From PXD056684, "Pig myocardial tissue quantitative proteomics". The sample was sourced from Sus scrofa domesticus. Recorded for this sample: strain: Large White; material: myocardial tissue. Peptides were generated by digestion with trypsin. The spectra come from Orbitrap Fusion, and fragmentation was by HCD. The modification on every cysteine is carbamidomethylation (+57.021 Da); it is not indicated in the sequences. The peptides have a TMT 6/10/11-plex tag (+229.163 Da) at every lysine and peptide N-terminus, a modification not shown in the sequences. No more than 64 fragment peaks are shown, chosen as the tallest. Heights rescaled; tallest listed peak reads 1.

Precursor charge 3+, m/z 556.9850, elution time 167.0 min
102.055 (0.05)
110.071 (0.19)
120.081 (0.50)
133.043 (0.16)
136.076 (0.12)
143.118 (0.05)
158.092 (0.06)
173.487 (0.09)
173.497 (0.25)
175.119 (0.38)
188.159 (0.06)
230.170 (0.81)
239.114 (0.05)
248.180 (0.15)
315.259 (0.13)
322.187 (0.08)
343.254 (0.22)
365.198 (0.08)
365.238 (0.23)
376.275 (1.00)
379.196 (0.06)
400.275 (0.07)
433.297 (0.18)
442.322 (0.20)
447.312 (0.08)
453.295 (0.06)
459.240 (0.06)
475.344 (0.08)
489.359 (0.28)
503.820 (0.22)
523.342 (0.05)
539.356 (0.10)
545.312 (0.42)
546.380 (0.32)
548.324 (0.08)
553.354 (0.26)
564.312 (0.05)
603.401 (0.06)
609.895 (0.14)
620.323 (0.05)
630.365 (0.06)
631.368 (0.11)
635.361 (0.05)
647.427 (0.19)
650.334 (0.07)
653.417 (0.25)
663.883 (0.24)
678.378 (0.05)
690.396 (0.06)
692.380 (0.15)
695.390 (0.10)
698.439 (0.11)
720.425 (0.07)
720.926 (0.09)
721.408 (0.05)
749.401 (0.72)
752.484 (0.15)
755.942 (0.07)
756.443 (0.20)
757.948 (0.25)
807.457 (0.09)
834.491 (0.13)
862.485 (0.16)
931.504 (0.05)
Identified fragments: 376.275 y(1), 489.359 y(2), 546.380 y(3), 647.427 y(4), 807.457 y(5), 343.254 b(1), 545.312 b(3), 692.380 b(4), 749.401 b(5), 862.485 b(6), 315.259 a(1), 721.408 a(5), 834.491 a(6), 120.081 imm F, 133.043 imm C(cam), 230.170 tag ion
Top hit: LSDFGLCTGLK (very high, 99%)
Theoretical neutral mass: 1667.9322 Da
Share of listed intensity explained: 49%
Protein's organism: Sus scrofa
Neutral mass: 1667.933 Da
Stretches of unproven order: S2-D3